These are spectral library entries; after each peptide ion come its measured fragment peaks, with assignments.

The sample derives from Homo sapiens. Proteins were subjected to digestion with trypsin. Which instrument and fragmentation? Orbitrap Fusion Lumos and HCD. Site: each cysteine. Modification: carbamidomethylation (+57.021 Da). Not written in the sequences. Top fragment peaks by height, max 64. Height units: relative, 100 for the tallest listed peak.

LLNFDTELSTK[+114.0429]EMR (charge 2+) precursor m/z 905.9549
175.117;9 = y1
178.217;29
199.179;42 = a2
227.174;37 = b2
228.132;9 = internal LN
234.122;25 = internal NF-CO
245.092;4
262.117;17 = internal NF
306.158;20 = y2
341.217;51 = b3
360.117;4
375.204;5 = internal LNF
377.144;15 = internal NFD
435.201;17 = y3
460.182;5
460.291;7 = a4
478.194;6 = internal NFDT
486.303;5
488.283;8 = b4
490.233;4
603.314;7 = b5
607.235;5
662.314;4 = y10++
677.338;14 = y4
685.277;5
720.314;7
735.848;5 = y11++
736.853;7
761.359;4 = y5-NH3
771.339;4
778.385;31 = y5
783.871;4 = y12-H2O++
784.360;9 = y12-NH3++
792.873;11 = y12++
793.372;13 = y12++ M+1
816.379;7 = b7-NH3
833.398;7 = b7
840.414;4 = y13-H2O++
841.393;5
848.401;4 = y6-NH3
849.416;6 = y13++
850.407;4
865.417;97 = y6
877.393;4
888.935;4
896.953;4 = precursor-H2O++
897.438;8 = precursor-NH3++
946.480;4 = b8
978.500;71 = y7
1089.530;4 = y8-H2O
1090.515;4 = y8-NH3
1107.545;53 = y8
1164.560;4
1190.575;4 = y9-H2O
1208.591;83 = y9
1305.607;11 = y10-H2O
1306.605;13 = y10-NH3
1323.618;100 = y10
1452.685;8 = y11-H2O
1453.663;4 = y11-NH3
1454.717;4
1470.688;49 = y11
1567.710;7 = y12-NH3
1584.729;36 = y12
Posterior probability: 99%